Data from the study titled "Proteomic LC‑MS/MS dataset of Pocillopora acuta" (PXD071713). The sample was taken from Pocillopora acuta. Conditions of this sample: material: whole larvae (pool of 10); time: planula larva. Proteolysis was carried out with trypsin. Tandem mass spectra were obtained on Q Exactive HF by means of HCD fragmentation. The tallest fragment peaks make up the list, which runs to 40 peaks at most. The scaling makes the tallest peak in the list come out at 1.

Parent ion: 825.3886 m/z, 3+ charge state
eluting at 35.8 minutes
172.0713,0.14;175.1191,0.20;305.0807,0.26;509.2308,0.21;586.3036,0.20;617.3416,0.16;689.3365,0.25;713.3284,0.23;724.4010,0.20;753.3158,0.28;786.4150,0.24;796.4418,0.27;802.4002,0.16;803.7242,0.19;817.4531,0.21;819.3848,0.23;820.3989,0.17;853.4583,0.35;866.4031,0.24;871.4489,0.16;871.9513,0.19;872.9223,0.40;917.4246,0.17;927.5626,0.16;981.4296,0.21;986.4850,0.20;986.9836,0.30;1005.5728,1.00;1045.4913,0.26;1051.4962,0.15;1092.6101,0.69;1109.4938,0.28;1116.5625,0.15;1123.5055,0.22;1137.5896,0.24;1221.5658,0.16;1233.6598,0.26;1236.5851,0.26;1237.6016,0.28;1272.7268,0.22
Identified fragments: y1+ (175.1191), y8+ (981.4296), y9+ (1109.4938), y10+ (1237.6016), y16++ (986.9836), y17++ (1051.4962), b2+ (172.0713), b7+ (753.3158), b8+ (866.4031), b10+ (1123.5055), b11+ (1236.5851), y9-CH4SO+ (1045.4913), p-CH4SO+++ (803.7242), p-NH3+++ (819.3848)
Putative peptide: NGSLEDHIEQLKQDLSQSEM(ox)R picked at isotope +1 (prob. 0.90)
Modifications: oxidation on M20; Chemical formula: C100H165N31O40S; Calculated monoisotopic mass: 2472.1551 Da; Share of listed intensity explained: 32%; Bonds covered: 10 of 20; From protein: Uncharacterized protein (pdam_00001018, A0A3M6T619); Position in protein: 308-328; Neutral mass: 2473.144 Da (M+1 peak)